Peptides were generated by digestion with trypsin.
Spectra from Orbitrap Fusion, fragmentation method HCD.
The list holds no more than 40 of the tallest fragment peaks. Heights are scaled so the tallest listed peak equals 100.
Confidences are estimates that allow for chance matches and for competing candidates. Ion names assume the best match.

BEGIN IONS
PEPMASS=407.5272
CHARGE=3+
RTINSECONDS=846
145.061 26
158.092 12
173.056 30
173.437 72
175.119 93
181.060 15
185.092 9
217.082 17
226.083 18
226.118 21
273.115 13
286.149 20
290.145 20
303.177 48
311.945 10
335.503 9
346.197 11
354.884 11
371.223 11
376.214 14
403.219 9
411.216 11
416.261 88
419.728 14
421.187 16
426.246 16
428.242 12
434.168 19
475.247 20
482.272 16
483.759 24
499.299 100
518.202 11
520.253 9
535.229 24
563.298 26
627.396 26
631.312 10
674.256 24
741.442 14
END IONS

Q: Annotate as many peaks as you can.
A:
175.119 → y1 +R
303.177 → y2 +Q
416.261 → y3 +L
563.298 → y4 +M(+15.99)
346.197 → y5 2+ +K
403.219 → y6 2+ +N
173.056 → b2 +GD
158.092 → y1-NH3
286.149 → y2-NH3
499.299 → y4-CH4SO
627.396 → y5-CH4SO
371.223 → y6-CH4SO 2+
145.061 → a2

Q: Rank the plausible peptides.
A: GDENNKM(+15.99)LQR, 0.99

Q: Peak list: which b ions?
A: b2.

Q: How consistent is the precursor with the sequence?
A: The theoretical value, m/z 407.5278, yields a relative error of -1.4 ppm.

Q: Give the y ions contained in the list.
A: y1, y2, y3, y4, y5 and y6.

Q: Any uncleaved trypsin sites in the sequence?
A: Yes, 1; the enzyme did not cut after K6.